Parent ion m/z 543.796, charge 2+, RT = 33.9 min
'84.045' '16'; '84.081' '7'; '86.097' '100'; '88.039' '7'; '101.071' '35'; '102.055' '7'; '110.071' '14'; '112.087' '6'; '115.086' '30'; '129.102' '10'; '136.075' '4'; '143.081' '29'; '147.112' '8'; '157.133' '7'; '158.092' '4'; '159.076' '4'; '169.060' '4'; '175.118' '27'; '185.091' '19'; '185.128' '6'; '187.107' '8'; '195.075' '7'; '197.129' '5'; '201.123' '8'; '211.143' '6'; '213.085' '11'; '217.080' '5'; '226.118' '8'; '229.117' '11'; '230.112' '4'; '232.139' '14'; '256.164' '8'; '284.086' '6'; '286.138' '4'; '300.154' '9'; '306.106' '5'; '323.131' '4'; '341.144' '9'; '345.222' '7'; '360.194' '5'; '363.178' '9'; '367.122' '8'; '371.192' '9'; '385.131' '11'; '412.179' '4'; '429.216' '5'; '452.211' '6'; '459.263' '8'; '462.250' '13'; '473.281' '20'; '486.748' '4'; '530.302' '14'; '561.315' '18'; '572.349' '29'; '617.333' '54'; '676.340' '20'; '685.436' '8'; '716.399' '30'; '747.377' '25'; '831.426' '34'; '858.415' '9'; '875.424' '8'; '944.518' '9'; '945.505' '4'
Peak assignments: 175.118 y1 | 345.222 y3 | 459.263 y4 | 530.302 y5 | 617.333 y6 | 716.399 y7 | 831.426 y8 | 944.518 y9 | 143.081 b2 | 256.164 b3 | 371.192 b4 | 158.092 y1-17 | 115.086 a2 | 157.133 int. AL-28 | 159.076 int. SA | 185.128 int. AL | 187.107 int. VS | 201.123 int. LD-28 | 229.117 int. LD | 300.154 int. ALD | 86.097 imm. L/I | 88.039 imm. D | 112.087 imm. R-17
Interpretation: AALDVSANAVR, 99%
Matched intensity: 51% | Source protein: Malate dehydrogenase (mdh, A0A0K2GHM5) | Location: 291-301 | Species: Nitrospira moscoviensis | Order not fixed by the main ion series: A9-V10
Probably co-isolated: DPQADVVMGR [z=2] - 213.085 b2 | 232.139 y2 | 341.144 b3 | 363.178 y3 | 412.179 b4 | 462.250 y4 | 561.315 y5 | 676.340 y6 | 747.377 y7

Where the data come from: The sample was taken from Nitrospira moscoviensis. Sample conditions: run type: fraction series; strain: M-1; genome: NZ_CP011801.1; material: cells; medium: NOB mineral salts medium with nitrite; setting: membrane bioreactor, steady state; extract: soluble protein fraction, high pH reversed-phase fractionated; fraction: high pH fraction 2. Peptides were produced with trypsin as the protease. Instrument = Q Exactive.